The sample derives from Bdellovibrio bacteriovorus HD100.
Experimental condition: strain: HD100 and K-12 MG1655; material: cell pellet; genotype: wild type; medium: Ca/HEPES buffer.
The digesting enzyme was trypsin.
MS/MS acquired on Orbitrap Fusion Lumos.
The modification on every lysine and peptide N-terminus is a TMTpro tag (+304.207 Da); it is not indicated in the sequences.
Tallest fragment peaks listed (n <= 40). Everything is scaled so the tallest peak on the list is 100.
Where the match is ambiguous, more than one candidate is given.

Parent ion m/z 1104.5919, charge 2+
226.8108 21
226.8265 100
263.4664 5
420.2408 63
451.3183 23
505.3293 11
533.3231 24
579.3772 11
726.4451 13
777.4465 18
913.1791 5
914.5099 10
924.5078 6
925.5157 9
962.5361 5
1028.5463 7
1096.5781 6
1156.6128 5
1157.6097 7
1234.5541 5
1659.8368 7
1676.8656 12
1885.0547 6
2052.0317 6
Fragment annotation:
420.2408 → b1
533.3231 → b2
451.3183 → y1
777.4465 → b4
726.4451 → y3
579.3772 → y2
505.3293 → a2
914.5099 → y5
1028.5463 → y6
1157.6097 → y7 isotope
924.5078 → b5
1156.6128 → y7
Best candidate: DIPFFQQNGMFQK (0.99)
Modifications: only the fixed ones
Formula: C90[13C]14H156N20[15N]4O26S
Precursor error: -0.1 ppm
Intensity explained: 51%
Bonds covered: 10 of 12
Taxon: Bdellovibrio bacteriovorus
Order not shown by the fragments: P3-F4, G9-M10